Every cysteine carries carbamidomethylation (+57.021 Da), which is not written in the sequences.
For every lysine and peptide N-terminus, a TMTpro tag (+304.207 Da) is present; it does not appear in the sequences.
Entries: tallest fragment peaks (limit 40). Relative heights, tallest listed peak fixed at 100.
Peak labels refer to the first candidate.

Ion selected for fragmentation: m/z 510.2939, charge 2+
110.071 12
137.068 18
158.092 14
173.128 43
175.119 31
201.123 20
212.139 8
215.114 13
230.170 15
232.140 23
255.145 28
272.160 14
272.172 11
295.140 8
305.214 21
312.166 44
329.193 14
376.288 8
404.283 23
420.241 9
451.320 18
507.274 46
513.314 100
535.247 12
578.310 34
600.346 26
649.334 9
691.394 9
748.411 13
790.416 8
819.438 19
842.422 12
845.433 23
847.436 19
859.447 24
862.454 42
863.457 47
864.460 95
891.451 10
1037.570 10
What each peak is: 175.119 (y(1)); 272.172 (y(2)); 329.193 (y(3)); 513.314 (y(5)); 507.274 (b(2)); 578.310 (b(3)); 691.394 (b(4)); 748.411 (b(5)); 158.092 (y(1)-NH3); 255.145 (y(2)-NH3); 312.166 (y(3)-NH3); 305.214 (whole tag)
Leading candidate: SDAIGPR (prob. 99%)
Precursor mass error: +0.0 ppm; Intensity explained: 38%; Cleavages seen: 5 of 6; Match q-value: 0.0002; From protein: Protein FRG1 (Frg1, P97376); Species: Mus musculus; Precursor neutral mass: 1018.573 Da; Stretches of unproven order: S1-D2

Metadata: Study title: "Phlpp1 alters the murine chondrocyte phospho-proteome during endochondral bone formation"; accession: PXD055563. The material is from Mus musculus. Conditions of this sample: material: chondrocytes; extract: total protein (unenriched); fraction: 06. Digested with trypsin. The instrument was Orbitrap Fusion Lumos.